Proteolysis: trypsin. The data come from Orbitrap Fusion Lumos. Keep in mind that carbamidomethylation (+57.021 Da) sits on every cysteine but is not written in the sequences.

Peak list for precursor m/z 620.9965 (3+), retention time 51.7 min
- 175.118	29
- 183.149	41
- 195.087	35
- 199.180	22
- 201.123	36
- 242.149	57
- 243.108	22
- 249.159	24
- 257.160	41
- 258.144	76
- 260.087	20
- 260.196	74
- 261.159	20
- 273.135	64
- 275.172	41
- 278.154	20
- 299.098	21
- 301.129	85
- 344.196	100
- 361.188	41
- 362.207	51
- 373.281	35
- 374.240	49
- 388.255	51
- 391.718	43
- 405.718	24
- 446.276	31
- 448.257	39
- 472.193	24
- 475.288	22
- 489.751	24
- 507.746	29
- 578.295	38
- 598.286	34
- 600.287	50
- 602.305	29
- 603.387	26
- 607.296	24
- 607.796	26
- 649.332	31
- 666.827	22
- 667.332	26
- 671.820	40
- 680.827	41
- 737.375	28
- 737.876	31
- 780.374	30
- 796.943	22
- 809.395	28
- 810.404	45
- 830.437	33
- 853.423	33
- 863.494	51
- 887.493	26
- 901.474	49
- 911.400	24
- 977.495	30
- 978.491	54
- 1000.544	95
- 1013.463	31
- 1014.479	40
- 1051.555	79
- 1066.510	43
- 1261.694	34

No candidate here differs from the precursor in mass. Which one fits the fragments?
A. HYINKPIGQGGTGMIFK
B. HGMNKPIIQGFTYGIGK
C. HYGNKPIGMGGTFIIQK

HYGNKPIGMGGTFIIQK, option C. For the b and y ions, the match counts are 4 for A, 2 for B and 12 for C.

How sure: near certain, 99%
Assigned peaks: int TFI-H2O (344.196), b2 (301.129), y10 (1051.555), y2-NH3 (258.144), a2 (273.135), y8 (863.494), y3 (388.255), int TFI (362.207), b5 (600.287), b13 2+ (680.827), y2-H2O (257.160), y2 (275.172), b13-H2O 2+ (671.820), y12 (1261.694), b12-H2O 2+ (598.286), b14 2+ 13C (737.876), b14 2+ (737.375), b12 2+ 13C (607.796), b12 2+ (607.296), b7 2+ (405.718), b4 (472.193), int TFII (475.288)